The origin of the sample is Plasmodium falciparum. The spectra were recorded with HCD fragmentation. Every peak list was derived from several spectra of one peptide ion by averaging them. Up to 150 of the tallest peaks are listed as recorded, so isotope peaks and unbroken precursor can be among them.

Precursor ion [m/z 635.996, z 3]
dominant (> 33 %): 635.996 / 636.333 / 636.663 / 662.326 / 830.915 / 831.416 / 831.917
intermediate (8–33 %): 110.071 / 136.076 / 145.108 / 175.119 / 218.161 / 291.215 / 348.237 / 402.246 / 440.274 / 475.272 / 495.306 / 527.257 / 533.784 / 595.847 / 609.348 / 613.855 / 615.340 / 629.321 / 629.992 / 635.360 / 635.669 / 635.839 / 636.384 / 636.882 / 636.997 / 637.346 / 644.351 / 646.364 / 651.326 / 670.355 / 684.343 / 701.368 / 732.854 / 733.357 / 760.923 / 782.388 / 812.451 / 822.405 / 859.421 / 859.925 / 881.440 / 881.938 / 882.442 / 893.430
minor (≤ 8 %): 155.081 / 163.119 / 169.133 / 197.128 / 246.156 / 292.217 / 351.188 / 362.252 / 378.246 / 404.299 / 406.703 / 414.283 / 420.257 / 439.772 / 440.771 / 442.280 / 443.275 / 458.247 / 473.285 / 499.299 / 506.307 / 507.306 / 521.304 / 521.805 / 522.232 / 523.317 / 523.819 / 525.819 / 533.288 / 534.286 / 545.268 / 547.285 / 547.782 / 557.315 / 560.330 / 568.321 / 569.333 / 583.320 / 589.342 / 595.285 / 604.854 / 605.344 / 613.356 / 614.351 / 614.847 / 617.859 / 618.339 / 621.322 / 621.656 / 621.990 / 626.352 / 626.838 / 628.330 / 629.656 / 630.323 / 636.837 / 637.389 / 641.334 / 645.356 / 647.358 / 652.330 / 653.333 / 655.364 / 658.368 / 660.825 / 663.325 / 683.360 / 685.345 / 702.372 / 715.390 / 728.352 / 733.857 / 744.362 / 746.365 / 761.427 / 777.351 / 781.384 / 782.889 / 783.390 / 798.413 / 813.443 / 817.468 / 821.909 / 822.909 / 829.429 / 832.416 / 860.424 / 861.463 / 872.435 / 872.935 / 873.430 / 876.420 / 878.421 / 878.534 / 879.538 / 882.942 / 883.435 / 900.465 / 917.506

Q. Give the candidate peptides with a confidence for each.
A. (+144.10)-TPVGSC(+57.02)FLAQPESGRR (99%)

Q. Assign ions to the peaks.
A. 175.119 = y(1)+ | 475.272 = y(4)+ | 701.368 = y(6)+ | 351.188 = y(6)++ | 829.429 = y(7)+ | 900.465 = y(8)+ | 660.825 = y(11)++ | 732.854 = y(13)++ | 782.388 = y(14)++ | 830.915 = y(15)++ | 246.156 = b(1)+ | 442.280 = b(3)+ | 499.299 = b(4)+ | 746.365 = b(6)+ | 893.430 = b(7)+ | 458.247 = y(4)-NH3+ | 683.360 = y(6)-H2O+ | 684.343 = y(6)-NH3+ | 406.703 = y(7)-NH3++ | 821.909 = y(15)-H2O++ | 822.405 = y(15)-NH3++ | 568.321 = b(5)-H2O+ | 728.352 = b(6)-H2O+ | 218.161 = a(1)+ | 414.283 = a(3)+ | 629.992 = precursor-H2O+++ | 635.996 = precursor+++ | 527.257 = internal PESGR | 145.108 = intact tag | 443.275 = b(3)+ iso1 | 630.323 = precursor-H2O+++ iso1 | 636.333 = precursor+++ iso1 | 636.663 = precursor+++ iso2 | 636.997 = precursor+++ iso3 | 685.345 = y(6)-NH3+ iso1 | 702.372 = y(6)+ iso1 | 733.357 = y(13)++ iso1 | 733.857 = y(13)++ iso2 | 782.889 = y(14)++ iso1 | 783.390 = y(14)++ iso2 | 822.909 = y(15)-NH3++ iso1 | 831.416 = y(15)++ iso1 | 831.917 = y(15)++ iso2 | 832.416 = y(15)++ iso3